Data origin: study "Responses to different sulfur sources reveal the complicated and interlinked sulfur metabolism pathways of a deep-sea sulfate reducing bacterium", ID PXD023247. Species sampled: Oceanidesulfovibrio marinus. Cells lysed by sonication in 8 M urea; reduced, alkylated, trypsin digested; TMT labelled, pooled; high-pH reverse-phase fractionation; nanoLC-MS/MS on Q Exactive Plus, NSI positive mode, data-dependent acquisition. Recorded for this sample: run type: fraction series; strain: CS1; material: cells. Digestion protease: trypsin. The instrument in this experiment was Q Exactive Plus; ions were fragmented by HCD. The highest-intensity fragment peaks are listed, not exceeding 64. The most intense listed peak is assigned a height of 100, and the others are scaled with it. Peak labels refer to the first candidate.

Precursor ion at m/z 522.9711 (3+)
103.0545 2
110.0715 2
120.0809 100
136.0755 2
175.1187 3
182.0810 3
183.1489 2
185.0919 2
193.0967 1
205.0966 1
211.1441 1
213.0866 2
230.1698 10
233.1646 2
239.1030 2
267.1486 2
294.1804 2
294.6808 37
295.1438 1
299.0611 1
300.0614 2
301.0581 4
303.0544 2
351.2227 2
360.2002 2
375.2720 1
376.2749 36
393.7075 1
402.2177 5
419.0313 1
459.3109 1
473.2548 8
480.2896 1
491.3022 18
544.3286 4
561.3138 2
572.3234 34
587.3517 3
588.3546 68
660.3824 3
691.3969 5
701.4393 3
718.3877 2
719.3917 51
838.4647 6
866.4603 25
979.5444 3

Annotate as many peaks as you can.
376.2749 = y1 +K(tmt); 491.3022 = y2 +D; 588.3546 = y3 +P; 294.6808 = y3 2+; 701.4393 = y4 +L; 351.2227 = y4 2+; 402.2177 = b2 +(tmt)-GD; 473.2548 = b3 +A; 572.3234 = b4 +V; 719.3917 = b5 +F; 866.4603 = b6 +F; 979.5444 = b7 +L; 544.3286 = a4; 691.3969 = a5; 838.4647 = a6; 183.1489 = int(LP-CO); 185.0919 = int(PD-CO); 211.1441 = int(LP); 213.0866 = int(PD); 267.1486 = int(FF-CO); 295.1438 = int(FF); 120.0809 = immonium F; 230.1698 = whole tag

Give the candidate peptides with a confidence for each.
* (tmt)-GDAVFFLPDK(tmt) [99%]

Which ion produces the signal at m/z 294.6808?
m/z 294.6808 represents y3 2+, namely the last 3 residues (PDK), charge 2+.

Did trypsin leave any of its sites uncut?
None present.